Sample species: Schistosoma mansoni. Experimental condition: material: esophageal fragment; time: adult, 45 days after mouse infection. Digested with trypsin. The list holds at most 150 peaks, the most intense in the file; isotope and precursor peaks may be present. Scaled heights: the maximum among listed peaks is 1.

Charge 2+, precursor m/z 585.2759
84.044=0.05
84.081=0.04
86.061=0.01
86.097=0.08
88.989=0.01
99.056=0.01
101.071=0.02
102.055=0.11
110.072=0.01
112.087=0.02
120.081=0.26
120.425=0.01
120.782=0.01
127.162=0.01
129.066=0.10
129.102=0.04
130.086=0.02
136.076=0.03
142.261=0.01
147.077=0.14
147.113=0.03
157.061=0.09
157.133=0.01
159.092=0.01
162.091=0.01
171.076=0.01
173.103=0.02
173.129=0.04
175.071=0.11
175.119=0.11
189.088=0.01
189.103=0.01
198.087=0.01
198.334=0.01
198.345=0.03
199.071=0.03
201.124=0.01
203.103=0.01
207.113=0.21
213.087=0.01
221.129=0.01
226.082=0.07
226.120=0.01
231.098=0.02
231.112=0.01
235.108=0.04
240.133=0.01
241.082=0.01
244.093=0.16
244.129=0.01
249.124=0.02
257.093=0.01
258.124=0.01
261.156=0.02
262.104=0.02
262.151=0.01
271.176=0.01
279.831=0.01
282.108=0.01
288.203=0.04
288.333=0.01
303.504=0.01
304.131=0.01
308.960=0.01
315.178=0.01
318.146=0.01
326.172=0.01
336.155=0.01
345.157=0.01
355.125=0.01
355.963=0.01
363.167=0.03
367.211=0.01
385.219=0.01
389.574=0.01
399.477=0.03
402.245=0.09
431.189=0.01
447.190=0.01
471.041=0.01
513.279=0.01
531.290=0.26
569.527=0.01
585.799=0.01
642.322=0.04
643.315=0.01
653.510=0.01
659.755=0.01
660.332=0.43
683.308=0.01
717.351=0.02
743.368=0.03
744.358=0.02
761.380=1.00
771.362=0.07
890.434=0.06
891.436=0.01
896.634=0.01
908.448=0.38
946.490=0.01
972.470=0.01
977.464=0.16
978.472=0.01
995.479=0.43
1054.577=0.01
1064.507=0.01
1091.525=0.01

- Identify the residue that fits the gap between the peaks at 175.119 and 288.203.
  Here the gap is 113.084, a match for leucine or isoleucine (L/I) with its residue mass of 113.084.

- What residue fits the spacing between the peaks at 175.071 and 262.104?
  With a residue mass of 87.032, serine (S) matches the gap of 87.033.

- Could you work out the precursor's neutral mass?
  Using (m/z − 1.00728) × 2, the mass is 1168.537 Da.

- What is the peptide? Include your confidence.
  SSSFTEENLR
Posterior probability: 99%
Lower-ranked matches: none close

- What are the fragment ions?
  y1 175.119 | y2 288.203 | y3 402.245 | y4 531.290 | y5 660.332 | y6 761.380 | y7 908.448 | y8 995.479 | b2 175.071 | b3 262.104 | y2-NH3 271.176 | y3-NH3 385.219 | y4-H2O 513.279 | y5-H2O 642.322 | y6-H2O 743.368 | y6-NH3 744.358 | y7-H2O 890.434 | y8-H2O 977.464 | y9-H2O 1064.507 | b2-H2O 157.061 | b3-H2O 244.093 | a2 147.077 | internal-TE-CO 203.103 | internal-SF-CO 207.113 | internal-TE-H2O 213.087 | internal-FT-CO 221.129 | internal-TE 231.098 | internal-FT-H2O 231.112 | internal-SF 235.108 | internal-FT 249.124 | internal-SFT-H2O 318.146 | internal-SFT 336.155 | imm(E-H2O) 84.044 | imm(L/I) 86.097 | imm(E) 102.055 | imm(R-NH3) 112.087 | imm(F) 120.081 | y7-H2O isotope 891.436 | y8-H2O isotope 978.472

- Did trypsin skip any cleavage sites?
  There are none.

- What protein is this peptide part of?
  Peptidase_M16 domain-containing protein (A0A5K4FEC2), residues 376 to 385 (not unique: other genes encoding it, 1).

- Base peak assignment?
  The signal at m/z 761.380 corresponds to y6, namely the last 6 residues (TEENLR), charge 1+.